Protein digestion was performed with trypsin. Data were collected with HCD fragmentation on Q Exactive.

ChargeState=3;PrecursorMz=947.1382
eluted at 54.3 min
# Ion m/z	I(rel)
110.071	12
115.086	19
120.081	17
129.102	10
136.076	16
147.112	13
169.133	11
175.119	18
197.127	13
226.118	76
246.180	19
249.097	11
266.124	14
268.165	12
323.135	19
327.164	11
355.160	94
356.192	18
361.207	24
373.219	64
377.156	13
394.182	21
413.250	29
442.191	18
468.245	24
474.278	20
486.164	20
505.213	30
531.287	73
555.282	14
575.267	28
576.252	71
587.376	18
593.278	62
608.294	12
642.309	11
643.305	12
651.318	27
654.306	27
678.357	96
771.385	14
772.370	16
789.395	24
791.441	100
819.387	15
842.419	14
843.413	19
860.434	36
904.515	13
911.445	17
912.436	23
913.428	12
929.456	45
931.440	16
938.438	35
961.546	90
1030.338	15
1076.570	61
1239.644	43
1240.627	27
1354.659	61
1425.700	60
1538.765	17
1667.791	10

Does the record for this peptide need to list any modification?
No modifications to list.

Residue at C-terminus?
Arginine (R)

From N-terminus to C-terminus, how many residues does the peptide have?
The peptide has 26 residues.

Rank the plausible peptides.
1) QHQQAPVASPQELADYDGIIFGTPTR: 0.99

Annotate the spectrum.
110.071 is Imm-H; 120.081 is Imm-F; 136.076 is Imm-Y; 169.133 is int PV-CO; 175.119 is y1; 197.127 is int PV; 226.118 is int PQ; 249.097 is b2-NH3; 266.124 is b2; 268.165 is int APV; 355.160 is int PQE; 356.192 is y3-NH3; 373.219 is y3; 377.156 is b3-NH3; 394.182 is b3; 442.191 is int SPQE; 468.245 is int PQEL; 505.213 is b4-NH3; 531.287 is y5; 575.267 is b5-H2O; 576.252 is b5-NH3; 593.278 is b5; 642.309 is b12-H2O^2+; 651.318 is b12^2+; 654.306 is int PQELAD; 678.357 is y6; 771.385 is b7-H2O; 772.370 is b7-NH3; 789.395 is b7; 791.441 is y7; 842.419 is b8-H2O; 843.413 is b8-NH3; 860.434 is b8; 904.515 is y8; 929.456 is b9-H2O; 961.546 is y9; 1076.570 is y10; 1239.644 is y11; 1354.659 is y12; 1425.700 is y13; 1538.765 is y14

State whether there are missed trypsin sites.
The peptide contains none.

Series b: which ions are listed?
b2, b3, b5, b7, b8 and b12.

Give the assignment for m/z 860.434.
You are looking at b8 at m/z 860.434, which corresponds to the first 8 residues (QHQQAPVA), charge 1+.